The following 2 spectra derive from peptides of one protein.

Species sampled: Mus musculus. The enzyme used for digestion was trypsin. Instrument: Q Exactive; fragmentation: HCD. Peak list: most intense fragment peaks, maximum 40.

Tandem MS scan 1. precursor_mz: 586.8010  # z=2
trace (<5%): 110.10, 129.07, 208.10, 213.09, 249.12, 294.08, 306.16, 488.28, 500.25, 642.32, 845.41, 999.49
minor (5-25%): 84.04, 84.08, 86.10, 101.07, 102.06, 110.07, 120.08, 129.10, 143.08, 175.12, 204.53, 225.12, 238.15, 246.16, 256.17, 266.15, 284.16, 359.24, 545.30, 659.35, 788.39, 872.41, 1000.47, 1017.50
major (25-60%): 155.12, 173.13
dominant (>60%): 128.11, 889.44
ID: [+42.0106]-LQTENGELAR
Confidence: 0.85
Competing matches: none
Ions assigned:
ion	m/z
immonium E-H2O	84.04
immonium L/I	86.10
immonium Q	101.07
immonium E	102.06
a(1)	128.11
y(1)	175.12
y(2)	246.16
a(2)	256.17
b(2)-H2O	266.15
b(2)	284.16
y(3)	359.24
y(4)	488.28
y(9)-H2O++	500.25
y(5)	545.30
y(6)-NH3	642.32
y(6)	659.35
y(7)	788.39
y(8)-NH3	872.41
y(8)	889.44
y(9)-H2O	999.49
y(9)-NH3	1000.47
y(9)	1017.50

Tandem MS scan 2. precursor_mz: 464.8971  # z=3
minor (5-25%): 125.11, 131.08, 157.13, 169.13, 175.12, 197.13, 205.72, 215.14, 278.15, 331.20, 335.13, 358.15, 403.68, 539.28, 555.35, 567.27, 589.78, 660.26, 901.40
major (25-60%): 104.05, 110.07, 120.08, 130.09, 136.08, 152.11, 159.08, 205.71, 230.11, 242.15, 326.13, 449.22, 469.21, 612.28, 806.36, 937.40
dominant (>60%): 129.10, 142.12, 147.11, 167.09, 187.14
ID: LTGAIMH[+57.0215]YGNMK
Confidence: 0.90
Competing matches: none
Ions assigned:
ion	m/z
immonium M	104.05
immonium H	110.07
y(1)-H2O	129.10
y(1)-NH3	130.09
int. TG-CO	131.08
immonium Y	136.08
y(1)	147.11
int. TG	159.08
a(2)	187.14
b(2)-H2O	197.13
b(2)	215.14
int. TGA	230.11
int. GAI	242.15
y(2)	278.15
int. MH[+57.0215]	326.13
int. YGN	335.13
int. H[+57.0215]Y	358.15
y(6)++	403.68
y(4)	449.22
y(7)++	469.21
y(10)++	589.78
y(5)	612.28
y(6)	806.36
y(7)	937.40

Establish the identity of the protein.
Myosin-6 (Myh6, Q02566).